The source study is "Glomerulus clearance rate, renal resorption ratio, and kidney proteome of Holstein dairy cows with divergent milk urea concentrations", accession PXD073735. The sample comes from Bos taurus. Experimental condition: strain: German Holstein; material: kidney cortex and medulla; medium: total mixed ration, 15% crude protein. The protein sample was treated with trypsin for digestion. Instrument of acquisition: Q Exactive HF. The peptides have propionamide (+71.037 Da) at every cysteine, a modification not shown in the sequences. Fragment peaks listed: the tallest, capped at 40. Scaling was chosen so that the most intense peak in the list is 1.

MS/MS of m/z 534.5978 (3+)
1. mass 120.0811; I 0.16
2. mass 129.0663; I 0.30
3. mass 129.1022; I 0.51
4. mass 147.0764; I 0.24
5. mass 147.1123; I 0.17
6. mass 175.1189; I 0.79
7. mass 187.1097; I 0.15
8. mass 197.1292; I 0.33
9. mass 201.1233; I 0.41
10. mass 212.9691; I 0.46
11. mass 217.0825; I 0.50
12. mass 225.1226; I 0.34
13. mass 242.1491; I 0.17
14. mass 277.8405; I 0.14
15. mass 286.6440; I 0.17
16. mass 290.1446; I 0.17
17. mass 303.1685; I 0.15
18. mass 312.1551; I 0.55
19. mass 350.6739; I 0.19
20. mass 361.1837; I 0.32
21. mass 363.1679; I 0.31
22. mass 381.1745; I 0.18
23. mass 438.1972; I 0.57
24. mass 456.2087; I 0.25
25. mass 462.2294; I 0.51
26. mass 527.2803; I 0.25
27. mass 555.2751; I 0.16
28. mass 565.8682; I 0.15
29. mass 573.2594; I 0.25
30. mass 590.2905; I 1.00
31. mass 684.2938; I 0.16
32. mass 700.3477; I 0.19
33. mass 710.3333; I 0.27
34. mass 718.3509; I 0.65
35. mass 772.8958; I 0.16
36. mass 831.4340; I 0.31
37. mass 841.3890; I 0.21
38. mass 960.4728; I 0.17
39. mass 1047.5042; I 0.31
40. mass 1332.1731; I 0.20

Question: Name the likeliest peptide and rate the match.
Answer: (pyro)-QLSSGVSEIQQTADR (confident)

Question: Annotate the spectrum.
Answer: y1 (175.1189) | a2 (197.1292) | int(LS) (201.1233) | int(SE) (217.0825) | b2 (225.1226) | int(IQ) (242.1491) | y5-H2O^2+ (286.6440) | y2 (290.1446) | b3 (312.1551) | y6-H2O^2+ (350.6739) | y3 (361.1837) | b4-H2O (381.1745) | b5-H2O (438.1972) | b5 (456.2087) | y4 (462.2294) | a6 (527.2803) | b6 (555.2751) | y5-NH3 (573.2594) | y5 (590.2905) | y6-H2O (700.3477) | y6 (718.3509) | y7 (831.4340) | y8 (960.4728) | y9 (1047.5042)

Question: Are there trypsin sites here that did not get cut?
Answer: None present.